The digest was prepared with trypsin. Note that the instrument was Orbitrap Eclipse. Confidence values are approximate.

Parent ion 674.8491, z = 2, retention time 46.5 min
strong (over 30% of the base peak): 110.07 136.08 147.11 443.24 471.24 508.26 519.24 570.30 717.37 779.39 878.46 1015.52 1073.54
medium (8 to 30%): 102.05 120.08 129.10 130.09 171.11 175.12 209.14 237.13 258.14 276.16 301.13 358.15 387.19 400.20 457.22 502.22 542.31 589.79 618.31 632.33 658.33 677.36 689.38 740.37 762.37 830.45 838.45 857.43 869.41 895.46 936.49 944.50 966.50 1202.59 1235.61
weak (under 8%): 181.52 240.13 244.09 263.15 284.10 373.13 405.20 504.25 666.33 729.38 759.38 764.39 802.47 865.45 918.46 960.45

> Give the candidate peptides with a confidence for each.
#1 LGYHVFINEEK	high, 99%

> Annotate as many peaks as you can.
102.05 Imm-E; 110.07 Imm-H; 120.08 Imm-F; 129.10 y1-H2O; 130.09 y1-NH3; 136.08 Imm-Y; 147.11 y1; 171.11 b2; 209.14 internal HV-CO; 237.13 internal HV; 244.09 internal NE; 258.14 y2-H2O; 276.16 y2; 301.13 internal YH; 358.15 internal GYH; 373.13 internal NEE; 387.19 y3-H2O; 400.20 internal YHV; 405.20 y3; 443.24 a4; 457.22 internal GYHV; 471.24 b4; 502.22 y4-NH3; 508.26 y8^2; 519.24 y4; 542.31 a5; 570.30 b5; 589.79 y9^2; 618.31 y10^2; 632.33 y5; 666.33 prec-NH3^2; 689.38 a6; 717.37 b6; 762.37 y6-NH3; 779.39 y6; 830.45 b7; 878.46 y7; 944.50 b8; 1015.52 y8; 1073.54 b9; 1202.59 b10; 1235.61 y10

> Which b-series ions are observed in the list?
b2, b4, b5, b6, b7, b8, b9 and b10.

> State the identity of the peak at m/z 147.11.
m/z 147.11 corresponds to y1, i.e. the last residue (K), charge 1+.